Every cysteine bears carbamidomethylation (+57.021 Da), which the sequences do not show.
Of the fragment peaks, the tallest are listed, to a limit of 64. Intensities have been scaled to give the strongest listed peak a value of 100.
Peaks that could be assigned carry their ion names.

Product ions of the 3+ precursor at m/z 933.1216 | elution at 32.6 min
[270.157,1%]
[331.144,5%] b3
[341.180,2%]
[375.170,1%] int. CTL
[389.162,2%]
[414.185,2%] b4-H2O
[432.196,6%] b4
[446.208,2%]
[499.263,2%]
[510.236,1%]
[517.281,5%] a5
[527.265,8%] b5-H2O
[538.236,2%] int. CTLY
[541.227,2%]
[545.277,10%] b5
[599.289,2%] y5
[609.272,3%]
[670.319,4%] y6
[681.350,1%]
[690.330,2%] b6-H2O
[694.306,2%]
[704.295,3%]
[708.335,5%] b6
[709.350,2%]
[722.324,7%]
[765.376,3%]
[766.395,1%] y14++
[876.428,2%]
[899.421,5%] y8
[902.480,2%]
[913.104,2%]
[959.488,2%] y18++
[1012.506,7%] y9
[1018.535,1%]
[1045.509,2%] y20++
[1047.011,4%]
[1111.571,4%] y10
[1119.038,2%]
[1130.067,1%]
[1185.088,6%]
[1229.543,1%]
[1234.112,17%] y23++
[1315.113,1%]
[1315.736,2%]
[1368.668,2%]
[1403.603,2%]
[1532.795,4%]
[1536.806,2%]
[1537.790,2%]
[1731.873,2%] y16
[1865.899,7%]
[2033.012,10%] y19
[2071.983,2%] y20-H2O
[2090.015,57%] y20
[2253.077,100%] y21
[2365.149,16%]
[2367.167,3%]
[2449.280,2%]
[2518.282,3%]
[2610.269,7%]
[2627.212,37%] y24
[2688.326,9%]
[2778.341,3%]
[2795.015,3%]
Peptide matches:
* AVCTLYGDDATVYGSLVITQAHEDAK [confident]
PTMs: only the fixed ones
Chemical formula: C121H189N31O43S
Calculated monoisotopic mass: 2796.3276 Da
Intensity explained: 71%
Cleavages seen: 14 of 25
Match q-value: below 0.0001
Protein match: superoxide dismutase (L914_01718, W2JQN7)
Location: 4-29
Stretches of unproven order: A1-V2, D9-A10, T11-V12, Y13-L16, T19-Q20, H22-K26

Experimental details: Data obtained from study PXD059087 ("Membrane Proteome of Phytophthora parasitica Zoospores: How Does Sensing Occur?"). Material from Phytophthora nicotianae was analysed. Experimental condition: material: zoospore flagella membrane fraction; time: zoospore stage; medium: V8 liquid medium, then 2% water agar for 7 days, zoospores released in water; extract: membrane-enriched (Mem-PER), SDS-PAGE gel band in-gel tryptic digest. The proteins were cleaved with trypsin. Mass spectrometer used: timsTOF Pro.